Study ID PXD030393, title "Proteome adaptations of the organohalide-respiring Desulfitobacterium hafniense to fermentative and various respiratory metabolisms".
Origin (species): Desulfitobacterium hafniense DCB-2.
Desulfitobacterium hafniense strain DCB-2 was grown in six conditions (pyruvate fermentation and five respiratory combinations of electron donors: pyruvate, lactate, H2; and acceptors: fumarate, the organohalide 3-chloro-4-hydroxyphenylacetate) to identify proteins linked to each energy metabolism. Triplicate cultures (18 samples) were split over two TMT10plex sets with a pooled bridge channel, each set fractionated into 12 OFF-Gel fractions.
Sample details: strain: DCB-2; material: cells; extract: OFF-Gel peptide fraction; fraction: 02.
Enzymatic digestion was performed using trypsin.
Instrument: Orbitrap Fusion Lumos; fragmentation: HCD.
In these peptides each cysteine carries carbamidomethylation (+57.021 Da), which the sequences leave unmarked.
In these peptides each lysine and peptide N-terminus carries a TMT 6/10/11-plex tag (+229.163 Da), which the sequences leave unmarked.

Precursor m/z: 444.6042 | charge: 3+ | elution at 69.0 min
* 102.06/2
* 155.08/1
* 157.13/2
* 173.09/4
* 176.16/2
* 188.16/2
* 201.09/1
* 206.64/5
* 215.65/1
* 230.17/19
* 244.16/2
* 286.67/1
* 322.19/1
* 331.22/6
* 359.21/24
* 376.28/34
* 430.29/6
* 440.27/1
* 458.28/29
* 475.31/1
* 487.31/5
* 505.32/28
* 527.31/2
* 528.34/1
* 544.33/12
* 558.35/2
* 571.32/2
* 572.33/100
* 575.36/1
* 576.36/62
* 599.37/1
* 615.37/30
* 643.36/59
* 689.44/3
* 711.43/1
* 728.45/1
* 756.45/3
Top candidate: EVNAIAEK
Certainty: firm, 99%
Alternative assignments: none
Intensity explained: 95%
Bonds covered: 7 of 7
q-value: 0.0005
From protein: Large ribosomal subunit protein bL17 (rplQ, B8G1Z5)
Residues: 39-46
Protein's organism: Desulfitobacterium hafniense
Order not fixed by the main ion series: none
Interpreted peaks: 102.06: imm E | 173.09: internal AE-CO | 201.09: internal AE | 230.17: intact tag | 244.16: y2-H2O++ | 331.22: a1 | 359.21: b1 | 376.28: y1 | 430.29: a2 | 440.27: b2-H2O | 458.28: b2 | 487.31: y2-H2O | 505.32: y2 | 544.33: a3 | 558.35: y3-H2O | 572.33: b3 | 576.36: y3 | 615.37: a4 | 643.36: b4 | 689.44: y4 | 728.45: a5 | 756.45: b5